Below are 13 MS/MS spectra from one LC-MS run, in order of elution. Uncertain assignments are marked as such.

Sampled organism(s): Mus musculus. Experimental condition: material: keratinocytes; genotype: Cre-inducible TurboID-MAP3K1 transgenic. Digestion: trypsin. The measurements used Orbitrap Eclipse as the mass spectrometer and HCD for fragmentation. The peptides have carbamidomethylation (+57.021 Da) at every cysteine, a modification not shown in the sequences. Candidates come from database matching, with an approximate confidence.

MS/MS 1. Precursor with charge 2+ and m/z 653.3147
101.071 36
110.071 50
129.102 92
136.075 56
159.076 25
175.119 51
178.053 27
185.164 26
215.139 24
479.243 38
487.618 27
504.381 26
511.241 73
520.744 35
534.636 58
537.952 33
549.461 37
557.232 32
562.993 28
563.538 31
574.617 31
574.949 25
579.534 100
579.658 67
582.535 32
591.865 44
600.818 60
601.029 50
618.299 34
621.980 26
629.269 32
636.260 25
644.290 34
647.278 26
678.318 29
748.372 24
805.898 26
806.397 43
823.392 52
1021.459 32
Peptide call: VGQPM(ox)VSSSNQR
P(correct): 0.90
Other candidates: nothing close
Molecular formula: C51H88N18O20S; Monoisotopic mass: 1304.6143 Da; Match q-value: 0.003
Peak labels:
101.071 36 immonium Q
110.071 50 ?
129.102 92 a2
136.075 56 ?
159.076 25 ?
175.119 51 y1
178.053 27 ?
185.164 26 ?
215.139 24 ?
479.243 38 y9-CH4SO^2
487.618 27 ?
504.381 26 ?
511.241 73 y9^2
520.744 35 ?
534.636 58 ?
537.952 33 ?
549.461 37 ?
557.232 32 ?
562.993 28 ?
563.538 31 ?
574.617 31 ?
574.949 25 ?
579.534 100 ?
579.658 67 ?
582.535 32 ?
591.865 44 ?
600.818 60 ?
601.029 50 ?
618.299 34 ?
621.980 26 ?
629.269 32 ?
636.260 25 ?
644.290 34 ?
647.278 26 ?
678.318 29 y6
748.372 24 ?
805.898 26 ?
806.397 43 ?
823.392 52 ?
1021.459 32 y9

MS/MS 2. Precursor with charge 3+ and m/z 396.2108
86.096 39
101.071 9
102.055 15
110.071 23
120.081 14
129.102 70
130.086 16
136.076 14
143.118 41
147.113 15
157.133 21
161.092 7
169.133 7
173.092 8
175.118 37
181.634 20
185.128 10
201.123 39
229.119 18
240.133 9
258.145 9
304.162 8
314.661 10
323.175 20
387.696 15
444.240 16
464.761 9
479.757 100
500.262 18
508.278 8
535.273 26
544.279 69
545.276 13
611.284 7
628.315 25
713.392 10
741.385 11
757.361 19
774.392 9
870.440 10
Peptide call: VEALEQGRER
P(correct): 0.99
Other candidates: nothing close
Molecular formula: C48H83N17O18; Monoisotopic mass: 1185.6102 Da; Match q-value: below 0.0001
Peak labels:
86.096 39 immonium L/I
101.071 9 immonium Q
102.055 15 immonium E
110.071 23 ?
120.081 14 ?
129.102 70 ?
130.086 16 ?
136.076 14 ?
143.118 41 ?
147.113 15 ?
157.133 21 AL-CO internal
161.092 7 ?
169.133 7 ?
173.092 8 ?
175.118 37 y1
181.634 20 ?
185.128 10 AL internal
201.123 39 a2
229.119 18 b2
240.133 9 ?
258.145 9 ?
304.162 8 y2
314.661 10 y5-NH3^2
323.175 20 y5^2
387.696 15 y6^2
444.240 16 y7^2
464.761 9 ?
479.757 100 y8^2
500.262 18 y4-NH3
508.278 8 ?
535.273 26 y9-H2O^2
544.279 69 y9^2
545.276 13 ?
611.284 7 ?
628.315 25 y5-NH3
713.392 10 ?
741.385 11 ?
757.361 19 y6-NH3
774.392 9 y6
870.440 10 y7-NH3

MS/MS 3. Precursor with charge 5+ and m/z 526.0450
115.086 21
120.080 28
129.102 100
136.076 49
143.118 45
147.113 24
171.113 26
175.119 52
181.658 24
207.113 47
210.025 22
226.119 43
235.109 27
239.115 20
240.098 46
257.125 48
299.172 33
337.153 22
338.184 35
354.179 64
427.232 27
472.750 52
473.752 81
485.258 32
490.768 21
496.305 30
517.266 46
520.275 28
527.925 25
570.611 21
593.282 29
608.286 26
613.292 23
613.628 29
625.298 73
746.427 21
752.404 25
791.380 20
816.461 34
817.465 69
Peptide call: AAQQQEDQEQKDEESEEKALHR
P(correct): 0.60
Other candidates: nothing close
Peak labels:
115.086 21 a2
120.080 28 ?
129.102 100 ?
136.076 49 ?
143.118 45 ?
147.113 24 ?
171.113 26 ?
175.119 52 y1
181.658 24 ?
207.113 47 ?
210.025 22 ?
226.119 43 ?
235.109 27 ?
239.115 20 ?
240.098 46 ?
257.125 48 ?
299.172 33 ?
337.153 22 ?
338.184 35 ?
354.179 64 ?
427.232 27 ?
472.750 52 ?
473.752 81 ?
485.258 32 y8^2
490.768 21 ?
496.305 30 y4
517.266 46 ?
520.275 28 ?
527.925 25 ?
570.611 21 ?
593.282 29 ?
608.286 26 ?
613.292 23 ?
613.628 29 ?
625.298 73 ?
746.427 21 ?
752.404 25 ?
791.380 20 y13-NH3^2
816.461 34 ?
817.465 69 ?

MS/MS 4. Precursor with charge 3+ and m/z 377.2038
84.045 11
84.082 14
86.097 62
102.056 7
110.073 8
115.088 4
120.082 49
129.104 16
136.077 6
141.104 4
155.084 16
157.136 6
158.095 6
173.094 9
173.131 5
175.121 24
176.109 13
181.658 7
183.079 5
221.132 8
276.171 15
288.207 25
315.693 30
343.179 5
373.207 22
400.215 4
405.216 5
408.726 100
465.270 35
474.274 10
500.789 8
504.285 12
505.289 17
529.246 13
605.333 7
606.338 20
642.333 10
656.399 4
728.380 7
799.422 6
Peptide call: EALADRGELR
P(correct): 0.99
Other candidates: nothing close
Molecular formula: C46H80N16O17; Monoisotopic mass: 1128.5887 Da; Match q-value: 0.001
Peak labels:
84.045 11 immonium E-H2O
84.082 14 ?
86.097 62 immonium L/I
102.056 7 a1
110.073 8 ?
115.088 4 ?
120.082 49 ?
129.104 16 ?
136.077 6 ?
141.104 4 ?
155.084 16 ?
157.136 6 ?
158.095 6 y1-NH3
173.094 9 a2
173.131 5 ?
175.121 24 y1
176.109 13 ?
181.658 7 ?
183.079 5 b2-H2O
221.132 8 ?
276.171 15 ?
288.207 25 y2
315.693 30 y5^2
343.179 5 ADR internal
373.207 22 y6^2
400.215 4 y7-NH3^2
405.216 5 ?
408.726 100 y7^2
465.270 35 y8^2
474.274 10 y4
500.789 8 y9^2
504.285 12 ?
505.289 17 ?
529.246 13 ?
605.333 7 ?
606.338 20 ?
642.333 10 ?
656.399 4 ?
728.380 7 y6-NH3
799.422 6 y7-NH3

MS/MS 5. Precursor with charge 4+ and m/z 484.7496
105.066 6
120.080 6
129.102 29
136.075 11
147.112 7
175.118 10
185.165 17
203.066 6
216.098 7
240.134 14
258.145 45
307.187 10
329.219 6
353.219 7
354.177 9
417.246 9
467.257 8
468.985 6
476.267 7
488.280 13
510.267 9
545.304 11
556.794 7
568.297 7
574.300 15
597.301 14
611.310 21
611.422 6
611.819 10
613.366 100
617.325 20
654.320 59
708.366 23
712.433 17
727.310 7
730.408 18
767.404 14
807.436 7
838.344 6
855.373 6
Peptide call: SQEELREEKVYQLER
P(correct): 0.99
Other candidates: nothing close
Molecular formula: C82H134N24O30; Monoisotopic mass: 1934.9698 Da; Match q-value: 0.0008
Peak labels:
105.066 6 ?
120.080 6 ?
129.102 29 ?
136.075 11 immonium Y
147.112 7 ?
175.118 10 y1
185.165 17 ?
203.066 6 ?
216.098 7 b2
240.134 14 ?
258.145 45 ?
307.187 10 ?
329.219 6 ?
353.219 7 ?
354.177 9 ?
417.246 9 y3
467.257 8 ?
468.985 6 ?
476.267 7 ?
488.280 13 ?
510.267 9 ?
545.304 11 y4
556.794 7 ?
568.297 7 ?
574.300 15 y13^3
597.301 14 ?
611.310 21 ?
611.422 6 ?
611.819 10 ?
613.366 100 ?
617.325 20 ?
654.320 59 ?
708.366 23 y5
712.433 17 ?
727.310 7 ?
730.408 18 ?
767.404 14 ?
807.436 7 y6
838.344 6 ?
855.373 6 ?
Probably mixed in: DSLGSFSTR [z=2] - b2 203.066, y4 510.267, y5 597.301, y6 654.320, y7 767.404

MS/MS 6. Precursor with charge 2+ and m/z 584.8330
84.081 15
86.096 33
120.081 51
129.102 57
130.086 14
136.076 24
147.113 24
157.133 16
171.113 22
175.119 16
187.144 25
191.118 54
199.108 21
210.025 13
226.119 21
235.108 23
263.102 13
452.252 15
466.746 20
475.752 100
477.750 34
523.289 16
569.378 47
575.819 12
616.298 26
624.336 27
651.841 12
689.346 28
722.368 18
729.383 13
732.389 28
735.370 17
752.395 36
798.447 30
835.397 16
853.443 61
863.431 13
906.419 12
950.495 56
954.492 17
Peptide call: (pyro)-QLLVAKEGAEK
P(correct): 0.60
Other candidates: nothing close
Peak labels:
84.081 15 immonium K-NH3
86.096 33 immonium L/I
120.081 51 ?
129.102 57 y1-H2O
130.086 14 y1-NH3
136.076 24 ?
147.113 24 y1
157.133 16 ?
171.113 22 ?
175.119 16 ?
187.144 25 ?
191.118 54 ?
199.108 21 ?
210.025 13 ?
226.119 21 ?
235.108 23 ?
263.102 13 ?
452.252 15 ?
466.746 20 ?
475.752 100 ?
477.750 34 ?
523.289 16 ?
569.378 47 ?
575.819 12 precursor-H2O^2
616.298 26 ?
624.336 27 ?
651.841 12 ?
689.346 28 ?
722.368 18 ?
729.383 13 ?
732.389 28 y7
735.370 17 ?
752.395 36 ?
798.447 30 ?
835.397 16 ?
853.443 61 ?
863.431 13 ?
906.419 12 ?
950.495 56 ?
954.492 17 ?
Probably mixed in: AFPTQTAGTFK [z=2] - y4 452.252, y5 523.289, y6 624.336, y7 752.395, y8 853.443, y9 950.495

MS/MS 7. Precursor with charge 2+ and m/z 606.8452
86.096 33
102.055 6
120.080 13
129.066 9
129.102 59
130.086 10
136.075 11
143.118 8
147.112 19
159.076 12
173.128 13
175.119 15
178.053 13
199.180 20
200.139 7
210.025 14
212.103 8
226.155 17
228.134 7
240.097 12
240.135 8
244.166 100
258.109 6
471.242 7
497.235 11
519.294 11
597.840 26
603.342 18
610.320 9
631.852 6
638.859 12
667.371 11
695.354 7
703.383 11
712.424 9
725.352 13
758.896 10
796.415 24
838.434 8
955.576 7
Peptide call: EQKEIDLIPK
P(correct): 0.90
Other candidates: nothing close
Molecular formula: C54H93N13O18; Monoisotopic mass: 1211.6762 Da; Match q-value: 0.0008
Peak labels:
86.096 33 immonium L/I
102.055 6 a1
120.080 13 ?
129.066 9 ?
129.102 59 y1-H2O
130.086 10 y1-NH3
136.075 11 ?
143.118 8 ?
147.112 19 y1
159.076 12 ?
173.128 13 ?
175.119 15 ?
178.053 13 ?
199.180 20 ?
200.139 7 ?
210.025 14 ?
212.103 8 ?
226.155 17 y2-H2O
228.134 7 ?
240.097 12 b2-H2O
240.135 8 ?
244.166 100 y2
258.109 6 b2
471.242 7 EIDL internal
497.235 11 b4-H2O
519.294 11 ?
597.840 26 precursor-H2O^2
603.342 18 ?
610.320 9 b5-H2O
631.852 6 ?
638.859 12 ?
667.371 11 ?
695.354 7 ?
703.383 11 ?
712.424 9 ?
725.352 13 b6-H2O
758.896 10 ?
796.415 24 ?
838.434 8 b7-H2O
955.576 7 y8

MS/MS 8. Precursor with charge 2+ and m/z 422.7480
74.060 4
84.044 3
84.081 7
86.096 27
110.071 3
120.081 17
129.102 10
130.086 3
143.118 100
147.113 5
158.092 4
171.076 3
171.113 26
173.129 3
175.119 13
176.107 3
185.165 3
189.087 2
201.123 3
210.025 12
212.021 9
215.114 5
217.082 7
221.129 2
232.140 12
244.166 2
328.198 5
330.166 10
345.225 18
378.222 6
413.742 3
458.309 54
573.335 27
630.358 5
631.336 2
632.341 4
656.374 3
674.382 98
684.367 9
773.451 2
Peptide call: AVTDLLGR
P(correct): 0.99
Other candidates: nothing close
Molecular formula: C36H65N11O12; Monoisotopic mass: 843.4814 Da; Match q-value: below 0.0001
Peak labels:
74.060 4 immonium T
84.044 3 ?
84.081 7 ?
86.096 27 immonium L/I
110.071 3 ?
120.081 17 ?
129.102 10 ?
130.086 3 ?
143.118 100 a2
147.113 5 ?
158.092 4 y1-NH3
171.076 3 ?
171.113 26 b2
173.129 3 VT-CO internal
175.119 13 y1
176.107 3 ?
185.165 3 ?
189.087 2 TD-CO internal
201.123 3 VT internal
210.025 12 ?
212.021 9 ?
215.114 5 y2-NH3
217.082 7 TD internal
221.129 2 ?
232.140 12 y2
244.166 2 a3
328.198 5 y3-NH3
330.166 10 TDL internal
345.225 18 y3
378.222 6 y7-H2O^2
413.742 3 precursor-H2O^2
458.309 54 y4
573.335 27 y5
630.358 5 ?
631.336 2 ?
632.341 4 ?
656.374 3 y6-H2O
674.382 98 y6
684.367 9 ?
773.451 2 y7

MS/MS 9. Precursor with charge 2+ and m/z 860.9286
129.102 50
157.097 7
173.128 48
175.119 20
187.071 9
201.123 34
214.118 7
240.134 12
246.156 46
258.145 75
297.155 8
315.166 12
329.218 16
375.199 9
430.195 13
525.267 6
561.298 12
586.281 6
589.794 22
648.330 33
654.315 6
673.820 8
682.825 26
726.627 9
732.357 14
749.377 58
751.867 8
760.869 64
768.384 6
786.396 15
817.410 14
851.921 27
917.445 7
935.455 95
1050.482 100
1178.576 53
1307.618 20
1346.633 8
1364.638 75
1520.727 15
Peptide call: SLGVGEKDWTSSVEAR
P(correct): 0.99
Other candidates: nothing close
Molecular formula: C73H117N21O27; Monoisotopic mass: 1719.8428 Da; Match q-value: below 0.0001
Peak labels:
129.102 50 GV-CO internal
157.097 7 GV internal
173.128 48 a2
175.119 20 y1
187.071 9 GE internal
201.123 34 b2
214.118 7 GVG internal
240.134 12 b3-H2O
246.156 46 y2
258.145 75 b3
297.155 8 GEK-H2O internal
315.166 12 GEK internal
329.218 16 ?
375.199 9 y3
430.195 13 GEKD internal
525.267 6 b6-H2O
561.298 12 y5
586.281 6 ?
589.794 22 y10^2
648.330 33 y6
654.315 6 y11^2
673.820 8 ?
682.825 26 y12^2
726.627 9 ?
732.357 14 y13^2
749.377 58 y7
751.867 8 y14-H2O^2
760.869 64 y14^2
768.384 6 b8-H2O
786.396 15 b8
817.410 14 y15^2
851.921 27 precursor-H2O^2
917.445 7 y8-H2O
935.455 95 y8
1050.482 100 y9
1178.576 53 y10
1307.618 20 y11
1346.633 8 ?
1364.638 75 y12
1520.727 15 y14

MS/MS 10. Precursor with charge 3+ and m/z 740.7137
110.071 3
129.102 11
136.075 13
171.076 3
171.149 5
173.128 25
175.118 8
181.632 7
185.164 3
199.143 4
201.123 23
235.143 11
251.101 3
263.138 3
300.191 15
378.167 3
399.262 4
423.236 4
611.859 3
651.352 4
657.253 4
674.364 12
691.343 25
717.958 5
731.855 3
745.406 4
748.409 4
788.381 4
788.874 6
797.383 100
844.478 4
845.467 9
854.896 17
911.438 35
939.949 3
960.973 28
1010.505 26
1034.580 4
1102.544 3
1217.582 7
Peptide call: SIVVIDPDTGRELSPEEAHR
P(correct): 0.90
Other candidates: nothing close
Molecular formula: C94H154N28O34; Monoisotopic mass: 2219.1182 Da; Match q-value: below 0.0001
Peak labels:
110.071 3 immonium H
129.102 11 ?
136.075 13 ?
171.076 3 ?
171.149 5 VV-CO internal
173.128 25 a2
175.118 8 y1
181.632 7 ?
185.164 3 ?
199.143 4 VV internal
201.123 23 b2
235.143 11 ?
251.101 3 ?
263.138 3 ?
300.191 15 b3
378.167 3 ?
399.262 4 b4
423.236 4 ?
611.859 3 ?
651.352 4 ?
657.253 4 ?
674.364 12 ?
691.343 25 y12^2
717.958 5 ?
731.855 3 ?
745.406 4 ?
748.409 4 ?
788.381 4 y14-H2O^2
788.874 6 y14-NH3^2
797.383 100 y14^2
844.478 4 ?
845.467 9 ?
854.896 17 y15^2
911.438 35 y16^2
939.949 3 ?
960.973 28 y17^2
1010.505 26 y18^2
1034.580 4 ?
1102.544 3 ?
1217.582 7 ?

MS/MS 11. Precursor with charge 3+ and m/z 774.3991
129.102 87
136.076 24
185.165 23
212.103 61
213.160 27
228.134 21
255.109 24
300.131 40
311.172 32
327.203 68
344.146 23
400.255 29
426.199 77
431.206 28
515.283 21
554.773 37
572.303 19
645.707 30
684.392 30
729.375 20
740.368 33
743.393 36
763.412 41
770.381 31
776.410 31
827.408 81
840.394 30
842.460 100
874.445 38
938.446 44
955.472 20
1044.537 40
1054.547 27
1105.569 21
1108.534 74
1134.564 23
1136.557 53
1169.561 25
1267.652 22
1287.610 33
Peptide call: SAKLDIDVPNVDVQGPELHM(ox)K
P(correct): 0.99
Other candidates: nothing close
Molecular formula: C100H165N27O34S; Monoisotopic mass: 2320.1733 Da; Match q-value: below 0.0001
Peak labels:
129.102 87 y1-H2O
136.076 24 ?
185.165 23 ?
212.103 61 ?
213.160 27 ?
228.134 21 ?
255.109 24 ?
300.131 40 ?
311.172 32 VPN internal
327.203 68 ?
344.146 23 DID internal
400.255 29 b4
426.199 77 DVPN internal
431.206 28 y3
515.283 21 b5
554.773 37 ?
572.303 19 ?
645.707 30 ?
684.392 30 ?
729.375 20 ?
740.368 33 y13^2
743.393 36 b7
763.412 41 y7-CH4SO
770.381 31 y6
776.410 31 b15^2
827.408 81 y7
840.394 30 ?
842.460 100 b8
874.445 38 ?
938.446 44 y8-NH3
955.472 20 y8
1044.537 40 ?
1054.547 27 y9
1105.569 21 y10-CH4SO
1108.534 74 ?
1134.564 23 ?
1136.557 53 ?
1169.561 25 y10
1267.652 22 b12
1287.610 33 ?

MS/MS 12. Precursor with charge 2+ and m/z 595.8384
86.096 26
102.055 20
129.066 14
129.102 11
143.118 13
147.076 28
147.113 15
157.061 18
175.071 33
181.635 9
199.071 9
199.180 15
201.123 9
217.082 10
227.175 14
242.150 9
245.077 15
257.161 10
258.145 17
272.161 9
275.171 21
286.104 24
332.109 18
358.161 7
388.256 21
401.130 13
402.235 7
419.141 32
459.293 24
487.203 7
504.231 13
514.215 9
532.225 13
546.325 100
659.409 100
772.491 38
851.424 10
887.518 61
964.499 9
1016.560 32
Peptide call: ILILEM(ox)DISK
P(correct): 0.90
Other candidates: nothing close
Molecular formula: C53H95N11O17S; Monoisotopic mass: 1189.6628 Da; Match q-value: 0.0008
Peak labels:
86.096 26 immonium L/I
102.055 20 immonium E
129.066 14 ?
129.102 11 y1-H2O
143.118 13 ?
147.076 28 ?
147.113 15 y1
157.061 18 ?
175.071 33 ?
181.635 9 ?
199.071 9 ?
199.180 15 a2
201.123 9 ?
217.082 10 ?
227.175 14 b2
242.150 9 ?
245.077 15 ?
257.161 10 ?
258.145 17 ?
272.161 9 ?
275.171 21 ?
286.104 24 ?
332.109 18 ?
358.161 7 ?
388.256 21 ?
401.130 13 ?
402.235 7 ?
419.141 32 ?
459.293 24 ?
487.203 7 ?
504.231 13 ?
514.215 9 ?
532.225 13 ?
546.325 100 ?
659.409 100 ?
772.491 38 ?
851.424 10 y7
887.518 61 ?
964.499 9 y8
1016.560 32 ?
Probably mixed in: SSEDLLSALQK [z=2] - b2 175.071, y2 275.171, y3 388.256, b4 419.141, y4 459.293, b5 532.225, y5 546.325, y6 659.409, y7 772.491, y8 887.518, y9 1016.560

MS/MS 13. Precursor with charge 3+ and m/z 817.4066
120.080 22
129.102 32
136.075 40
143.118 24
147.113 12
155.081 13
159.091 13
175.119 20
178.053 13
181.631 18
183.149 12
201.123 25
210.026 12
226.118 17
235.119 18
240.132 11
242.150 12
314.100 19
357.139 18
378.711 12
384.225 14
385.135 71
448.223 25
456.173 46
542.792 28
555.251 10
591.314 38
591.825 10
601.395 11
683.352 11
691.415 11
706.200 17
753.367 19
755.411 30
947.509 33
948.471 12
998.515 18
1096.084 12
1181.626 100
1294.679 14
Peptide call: (pyro)-QSDAAVEEETILPHSSSVAEVLR
P(correct): 0.90
Other candidates: nothing close
Molecular formula: C104H168N28O40; Monoisotopic mass: 2449.1973 Da; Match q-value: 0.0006
Peak labels:
120.080 22 ?
129.102 32 ?
136.075 40 ?
143.118 24 ?
147.113 12 ?
155.081 13 ?
159.091 13 ?
175.119 20 y1
178.053 13 ?
181.631 18 ?
183.149 12 ?
201.123 25 ?
210.026 12 ?
226.118 17 ?
235.119 18 PH internal
240.132 11 ?
242.150 12 AAV internal
314.100 19 b3
357.139 18 a4
378.711 12 y7-NH3^2
384.225 14 ?
385.135 71 b4
448.223 25 ?
456.173 46 b5
542.792 28 y10^2
555.251 10 b6
591.314 38 y11^2
591.825 10 ?
601.395 11 ?
683.352 11 ?
691.415 11 ?
706.200 17 ?
753.367 19 ?
755.411 30 ?
947.509 33 y9
948.471 12 y17^2
998.515 18 ?
1096.084 12 ?
1181.626 100 y11
1294.679 14 ?